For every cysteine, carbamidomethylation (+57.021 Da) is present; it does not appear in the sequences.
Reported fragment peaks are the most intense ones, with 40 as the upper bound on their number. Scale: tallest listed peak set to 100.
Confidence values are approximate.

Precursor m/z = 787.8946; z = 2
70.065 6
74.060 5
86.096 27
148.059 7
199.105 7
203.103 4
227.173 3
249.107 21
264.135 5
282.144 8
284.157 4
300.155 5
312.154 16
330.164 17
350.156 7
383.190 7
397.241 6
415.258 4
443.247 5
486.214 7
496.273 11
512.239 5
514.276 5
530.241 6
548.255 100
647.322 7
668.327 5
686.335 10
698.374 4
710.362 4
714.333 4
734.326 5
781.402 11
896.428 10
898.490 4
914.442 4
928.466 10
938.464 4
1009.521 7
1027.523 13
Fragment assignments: 548.255 y5 | 86.096 immonium L/I | 249.107 y2 | 330.164 b3 | 312.154 b3-H2O | 1027.523 b10 | 781.402 b8-H2O | 496.273 b5-H2O | 686.335 b7 | 928.466 b9 | 282.144 PTT-H2O internal | 350.156 y3 | 647.322 y6 | 148.059 y1 | 1009.521 b10-H2O | 199.105 PT internal | 70.065 immonium P | 530.241 y5-H2O | 668.327 b7-H2O | 74.060 immonium T | 300.155 PTT internal | 443.247 b4 | 203.103 TT internal | 227.173 II internal
Peptide call: ESIIAGDIEVPTTTE (confident)
Molecular formula: C67H111N15O28
Share of listed intensity explained: 80%
Bonds covered: 8 of 14
Protein: ABC transporter (HFX_1477, I3R4M5)
Position in protein: 360-374
Taxon: Haloferax mediterranei
Residues the ladder does not order: E1-I3, A5-D7, I8-E9, P11-T12

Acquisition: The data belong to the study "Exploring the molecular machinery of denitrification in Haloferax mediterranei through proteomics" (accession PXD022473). Species of origin: Haloferax mediterranei ATCC 33500. Recorded for this sample: strain: R-4 (ATCC 33500); material: membrane fraction (detergent micelles); genotype: wild type; treatment: anaerobic with 50 mM nitrate (denitrifying); time: 6 days anaerobic incubation; medium: 20% salt water with 0.5% yeast extract; extract: Triton X-100 solubilised membrane proteins; method: reversed-phase peptide LC, positive ESI QTOF, Auto MS/MS. For digestion, trypsin was used. Tandem mass spectra were obtained by CID.